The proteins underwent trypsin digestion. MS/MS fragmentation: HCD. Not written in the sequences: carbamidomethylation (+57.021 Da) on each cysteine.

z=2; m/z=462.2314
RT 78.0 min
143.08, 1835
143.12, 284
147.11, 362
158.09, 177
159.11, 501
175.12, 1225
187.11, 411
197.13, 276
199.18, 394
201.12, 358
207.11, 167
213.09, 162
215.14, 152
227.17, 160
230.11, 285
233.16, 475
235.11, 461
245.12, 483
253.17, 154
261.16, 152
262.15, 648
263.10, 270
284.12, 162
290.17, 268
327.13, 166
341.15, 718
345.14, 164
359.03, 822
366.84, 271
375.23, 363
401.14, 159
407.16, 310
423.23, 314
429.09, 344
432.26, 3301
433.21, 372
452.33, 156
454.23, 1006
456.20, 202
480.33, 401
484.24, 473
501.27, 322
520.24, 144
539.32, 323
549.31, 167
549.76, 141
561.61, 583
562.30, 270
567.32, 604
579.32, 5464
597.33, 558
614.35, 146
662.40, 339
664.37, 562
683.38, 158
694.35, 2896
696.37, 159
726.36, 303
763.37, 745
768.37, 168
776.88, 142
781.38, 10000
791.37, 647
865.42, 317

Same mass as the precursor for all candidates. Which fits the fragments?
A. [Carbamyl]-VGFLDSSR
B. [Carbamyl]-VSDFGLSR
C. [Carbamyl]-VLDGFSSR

B ([Carbamyl]-VSDFGLSR). Counting the matched b and y ions gives 4 for A, 11 for B and 4 for C.

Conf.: very strong
Peak labels: 175.12: y1 | 262.15: y2 | 375.23: y3 | 432.26: y4 | 579.32: y5 | 290.17: y5^2 | 694.35: y6 | 781.38: y7 | 143.08: b1 | 230.11: b2 | 345.14: b3 | 158.09: y1-NH3 | 245.12: y2-NH3 | 562.30: y5-NH3 | 763.37: y7-H2O | 327.13: b3-H2O | 201.12: internal LS | 235.11: internal DF-CO | 263.10: internal DF | 407.16: internal SDFG